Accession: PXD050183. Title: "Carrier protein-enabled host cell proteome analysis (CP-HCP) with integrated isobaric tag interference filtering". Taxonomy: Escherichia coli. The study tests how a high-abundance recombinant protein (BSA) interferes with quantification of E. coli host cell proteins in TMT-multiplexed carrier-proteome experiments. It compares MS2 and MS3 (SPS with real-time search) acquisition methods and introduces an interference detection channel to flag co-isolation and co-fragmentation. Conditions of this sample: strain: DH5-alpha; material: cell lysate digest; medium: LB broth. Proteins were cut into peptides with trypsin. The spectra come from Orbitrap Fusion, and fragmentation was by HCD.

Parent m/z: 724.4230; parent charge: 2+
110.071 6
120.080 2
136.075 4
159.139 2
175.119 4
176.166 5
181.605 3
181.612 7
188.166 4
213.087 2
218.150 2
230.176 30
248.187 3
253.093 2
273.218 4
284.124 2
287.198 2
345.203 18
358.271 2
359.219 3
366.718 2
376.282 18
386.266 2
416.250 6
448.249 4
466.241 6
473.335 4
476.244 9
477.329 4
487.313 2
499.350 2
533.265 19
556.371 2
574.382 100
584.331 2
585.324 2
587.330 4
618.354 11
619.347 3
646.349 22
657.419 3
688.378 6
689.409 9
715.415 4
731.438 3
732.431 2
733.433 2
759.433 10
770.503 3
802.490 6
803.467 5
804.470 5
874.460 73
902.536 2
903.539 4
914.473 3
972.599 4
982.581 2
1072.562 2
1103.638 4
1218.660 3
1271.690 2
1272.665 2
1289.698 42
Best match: [TMT6plex]-DMGILDPTK[TMT6plex] (99%)
Precursor error: +10.8 ppm | Backbone bonds with an ion: 8 of 8 | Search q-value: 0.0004 | From protein: Chaperonin GroEL (groEL, P0A6F7) | Neutral mass: 1446.831 Da | Cleavage: one end was not made by the enzyme
Fragment annotation:
internal-DP 213.087
b_1 345.203
y_1-H2O 358.271
y_1 376.282
a_2 448.249
b_2 476.244
y_2 477.329
b_3 533.265
y_3-H2O 556.371
y_3 574.382
a_4 618.354
b_4 646.349
y_4 689.409
parent-H2O 2+ 715.415
a_5 731.438
b_5 759.433
y_5 802.490
b_6 874.460
y_7 972.599
b_8 1072.562
y_8 1103.638